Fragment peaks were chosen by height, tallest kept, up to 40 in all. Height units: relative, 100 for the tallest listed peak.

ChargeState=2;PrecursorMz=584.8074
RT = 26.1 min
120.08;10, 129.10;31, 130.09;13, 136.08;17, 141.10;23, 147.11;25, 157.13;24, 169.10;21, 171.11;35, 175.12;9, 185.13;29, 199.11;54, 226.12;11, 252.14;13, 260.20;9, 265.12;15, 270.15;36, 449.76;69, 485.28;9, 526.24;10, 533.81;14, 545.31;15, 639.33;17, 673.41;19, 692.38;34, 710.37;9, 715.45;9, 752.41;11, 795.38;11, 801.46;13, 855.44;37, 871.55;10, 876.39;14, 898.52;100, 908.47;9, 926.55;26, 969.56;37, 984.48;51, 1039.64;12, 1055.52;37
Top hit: IAEYFEQLR
Assignment confidence: 99%
Mods: none; Chemical formula: C54H81N13O16; Theoretical neutral mass: 1167.5924 Da; Precursor error: +6.7 ppm; Cleavages seen: 6 of 8; Protein's organism: Acididesulfobacillus acetoxydans; Residues the ladder does not order: E6-L8
Fragment ions:
y7 984.48
y8 1055.52
y6 855.44
y5 692.38
b2 185.13
a2 157.13
Y immonium 136.08
y4 545.31
F immonium 120.08
y1 175.12
Likely interfering peptide: TPAPQWNLIK, charge 2, m/z 584.33; its peaks: y1 147.11, b2 199.11, y2 260.20, b3 270.15, y5 673.41, b7 795.38, y6 801.46, y7 898.52, b8 908.47, y8 969.56

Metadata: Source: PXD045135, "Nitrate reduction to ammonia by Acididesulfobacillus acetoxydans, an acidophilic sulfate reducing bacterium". The sample was taken from Acididesulfobacillus acetoxydans. Sample details: strain: DSM 29876; material: cells; medium: anoxic basal medium with glycerol and yeast extract; time: mid-exponential phase; treatment: nitrate as electron acceptor (20 mM nitrate). Protease for the digest: trypsin. Instrument: Orbitrap Exploris 480; fragmentation: HCD.